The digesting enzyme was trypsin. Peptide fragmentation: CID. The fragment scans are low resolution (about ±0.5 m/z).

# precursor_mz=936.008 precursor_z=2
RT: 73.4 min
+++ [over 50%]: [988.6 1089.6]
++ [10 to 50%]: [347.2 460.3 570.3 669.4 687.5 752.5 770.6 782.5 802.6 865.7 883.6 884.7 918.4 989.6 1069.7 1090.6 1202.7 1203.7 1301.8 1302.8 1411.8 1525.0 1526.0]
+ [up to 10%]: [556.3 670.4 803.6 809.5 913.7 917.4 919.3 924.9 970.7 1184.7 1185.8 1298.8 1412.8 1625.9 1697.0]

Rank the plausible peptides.
#1 LIDEVVITGEDNILTAR | 0.99

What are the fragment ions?
  988.6 y9
  1089.6 y10
  1202.7 y11
  989.6 y9 isotope
  669.4 b6
  883.6 b8
  1090.6 y10 isotope
  1203.7 y11 isotope
  1301.8 y12
  782.5 b7
  1525.0 b14
  1411.8 b13
  687.5 y6
  802.6 y7
  1526.0 b14 isotope
  865.7 b8-H2O
  460.3 y4
  347.2 y3
  1302.8 y12 isotope
  570.3 b5
  1069.7 b10
  884.7 b8 isotope
  1412.8 b13 isotope
  556.3 y5-NH3
  1625.9 b15
  1185.8 y11-NH3
  803.6 y7 isotope
  1697.0 b16
  1298.8 b12
  970.7 y9-H2O

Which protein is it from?
Long-chain acyl-CoA synthetase (SAMN02745229_02182, A0A1M5ZE16, Butyrivibrio fibrisolvens), residues 486 to 502.

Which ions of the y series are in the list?
y3, y4, y6, y7, y9, y10, y11 and y12.

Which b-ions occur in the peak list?
b5, b6, b7, b8, b10, b12, b13, b14, b15 and b16.